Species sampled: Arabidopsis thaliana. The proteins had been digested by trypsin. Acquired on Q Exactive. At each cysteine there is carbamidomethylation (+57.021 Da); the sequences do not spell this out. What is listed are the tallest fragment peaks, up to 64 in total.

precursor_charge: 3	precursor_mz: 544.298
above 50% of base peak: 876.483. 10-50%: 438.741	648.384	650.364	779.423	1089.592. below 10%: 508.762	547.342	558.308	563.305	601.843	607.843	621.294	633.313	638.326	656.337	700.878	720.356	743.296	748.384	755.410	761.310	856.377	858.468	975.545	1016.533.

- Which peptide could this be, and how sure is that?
  NGSGLINVPMTFRPK 99%

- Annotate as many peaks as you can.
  [(876.483, "y7"), (648.384, "y5"), (438.741, "y7++"), (779.423, "y6"), (1089.592, "y9"), (858.468, "y7-H2O"), (975.545, "y8"), (638.326, "b7-H2O"), (547.342, "y4"), (601.843, "y10++"), (755.410, "b8"), (656.337, "b7")]

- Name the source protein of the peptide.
  (thale cress) hypothetical protein (AT9943_LOCUS9383, A0A7G2EKA0), residues 255 to 269; number of other genes with the same peptide: 2.

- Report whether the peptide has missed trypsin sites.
  No missed cleavages.

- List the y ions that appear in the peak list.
  y4, y5, y6, y7, y8, y9 and y10.

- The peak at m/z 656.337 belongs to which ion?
  mz=656.337; ion=b7; description=the first 7 residues (NGSGLIN), charge 1+